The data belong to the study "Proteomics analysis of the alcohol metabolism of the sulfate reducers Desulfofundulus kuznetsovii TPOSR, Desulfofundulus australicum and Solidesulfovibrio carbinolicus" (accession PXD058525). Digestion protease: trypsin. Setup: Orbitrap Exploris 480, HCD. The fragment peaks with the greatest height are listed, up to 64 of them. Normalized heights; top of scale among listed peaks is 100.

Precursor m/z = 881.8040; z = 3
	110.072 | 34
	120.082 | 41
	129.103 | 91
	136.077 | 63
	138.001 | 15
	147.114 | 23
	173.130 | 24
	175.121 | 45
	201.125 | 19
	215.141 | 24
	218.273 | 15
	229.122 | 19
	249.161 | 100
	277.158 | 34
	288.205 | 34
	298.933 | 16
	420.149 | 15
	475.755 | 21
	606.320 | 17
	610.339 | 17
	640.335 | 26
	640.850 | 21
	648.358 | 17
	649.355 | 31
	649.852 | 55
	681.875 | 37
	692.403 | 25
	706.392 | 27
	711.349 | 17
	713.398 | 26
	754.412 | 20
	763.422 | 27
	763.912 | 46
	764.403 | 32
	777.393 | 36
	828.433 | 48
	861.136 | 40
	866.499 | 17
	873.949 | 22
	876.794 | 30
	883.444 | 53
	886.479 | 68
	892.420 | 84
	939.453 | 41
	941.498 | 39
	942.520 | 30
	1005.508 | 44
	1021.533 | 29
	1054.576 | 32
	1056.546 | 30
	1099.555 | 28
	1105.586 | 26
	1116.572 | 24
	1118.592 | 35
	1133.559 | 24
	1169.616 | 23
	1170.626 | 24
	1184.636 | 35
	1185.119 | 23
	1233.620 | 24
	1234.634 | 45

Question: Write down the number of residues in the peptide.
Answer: Peptide length = 23 residues.

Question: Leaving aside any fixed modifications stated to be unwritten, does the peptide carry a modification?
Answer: Yes - oxidation on M21.

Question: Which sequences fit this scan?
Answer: {"YLPDRQLPDKAIDLIDEAAAM(+15.99)IR": "very strong, 99%"}

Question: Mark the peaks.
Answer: 136.077 Imm-Y | 175.121 y1 | 249.161 a2 | 277.158 b2 | 288.205 y2 | 640.335 b11-H2O^2 | 648.358 y6 | 649.355 b11^2 | 713.398 y7-CH4SO | 754.412 b13-H2O^2 | 764.403 y14-H2O^2 | 777.393 y7 | 886.479 b7 | 892.420 y8 | 1005.508 y9 | 1118.592 y10 | 1169.616 y11-CH4SO | 1170.626 y11-CH4SO iso1 | 1233.620 y11